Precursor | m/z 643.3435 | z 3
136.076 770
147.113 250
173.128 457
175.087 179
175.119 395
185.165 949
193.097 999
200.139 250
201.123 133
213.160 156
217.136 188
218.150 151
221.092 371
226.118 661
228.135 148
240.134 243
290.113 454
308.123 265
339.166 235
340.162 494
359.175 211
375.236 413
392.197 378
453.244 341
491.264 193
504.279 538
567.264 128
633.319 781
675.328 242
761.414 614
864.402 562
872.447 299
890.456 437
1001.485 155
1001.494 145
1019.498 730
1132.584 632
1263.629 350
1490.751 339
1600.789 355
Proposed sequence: LVPQNLMIEEKEESLR
Confidence in the match: near certain, 99%
Elemental formula: C83H142N22O28S
Calculated monoisotopic mass: 1927.0085 Da
Precursor mass error: +0.1 ppm
Intensity explained: 63%
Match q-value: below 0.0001
Protein match: Branched-chain amino acid aminotransferase (BG04_2766, A0A0B6AHD1)
Observed mass: 1927.009 Da
Stretches of unproven order: L1-V2, P3-Q4, N5-L6, S14-L15
Fragment annotation:
y1 175.119
y3 375.236
y4 504.279
y5 633.319
y6 761.414
y7 890.456
y8 1019.498
y9 1132.584
y10 1263.629
y12 1490.751
b2 213.160
y7-H2O 872.447
y8-H2O 1001.494
y13-H2O 1600.789
a2 185.165
int. SL-CO 173.128
int. NL-CO 200.139
int. SL 201.123
int. PQ 226.118
int. NL 228.135
int. PQN 340.162
int. NLM 359.175
int. PQNL 453.244

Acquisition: Taxon: Priestia megaterium NBRC 15308 = ATCC 14581. The sample: strain: NBRC 15308 (ATCC 14581). Digestion: trypsin. Spectra were acquired on Q Exactive.